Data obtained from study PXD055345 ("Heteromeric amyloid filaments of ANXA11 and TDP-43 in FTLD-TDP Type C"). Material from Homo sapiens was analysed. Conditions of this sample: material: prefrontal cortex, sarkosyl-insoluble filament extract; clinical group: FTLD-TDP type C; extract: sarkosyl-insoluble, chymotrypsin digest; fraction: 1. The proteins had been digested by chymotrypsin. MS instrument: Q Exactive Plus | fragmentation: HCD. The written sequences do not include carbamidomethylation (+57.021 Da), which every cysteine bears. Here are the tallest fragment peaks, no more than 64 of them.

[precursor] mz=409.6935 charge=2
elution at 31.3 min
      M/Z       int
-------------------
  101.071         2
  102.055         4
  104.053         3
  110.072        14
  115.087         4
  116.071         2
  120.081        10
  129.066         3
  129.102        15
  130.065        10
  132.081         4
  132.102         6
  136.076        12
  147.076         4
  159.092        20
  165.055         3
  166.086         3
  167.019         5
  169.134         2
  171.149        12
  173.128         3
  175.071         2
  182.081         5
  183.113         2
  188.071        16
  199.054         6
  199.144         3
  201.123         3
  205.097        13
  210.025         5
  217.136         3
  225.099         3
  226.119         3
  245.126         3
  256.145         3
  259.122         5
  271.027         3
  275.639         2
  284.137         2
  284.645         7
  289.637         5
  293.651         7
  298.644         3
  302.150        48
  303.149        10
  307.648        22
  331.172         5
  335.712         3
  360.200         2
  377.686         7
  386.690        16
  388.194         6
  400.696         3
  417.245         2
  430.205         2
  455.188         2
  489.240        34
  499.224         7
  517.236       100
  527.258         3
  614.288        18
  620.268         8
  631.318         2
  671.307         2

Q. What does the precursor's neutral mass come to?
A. It comes to 817.372 Da, via (m/z − 1.00728) × 2.

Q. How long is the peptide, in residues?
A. 7 residues.

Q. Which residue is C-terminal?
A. Tryptophan, written W.

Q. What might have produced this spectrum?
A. SSRGEPW 0.99

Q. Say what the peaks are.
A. y(1) 205.097 | y(2) 302.150 | b(2) 175.071 | b(3) 331.172 | b(4) 388.194 | b(5) 517.236 | b(5)++ 259.122 | b(6) 614.288 | b(6)++ 307.648 | y(2)-H2O 284.137 | b(5)-H2O 499.224 | b(6)-H2O++ 298.644 | a(2) 147.076 | a(4) 360.200 | a(5) 489.240 | int. SRGE 430.205 | Imm-E 102.055 | Imm-W 159.092

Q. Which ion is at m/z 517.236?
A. Assignment for m/z 517.236: b(5), i.e. the first 5 residues (SSRGE), charge 1+.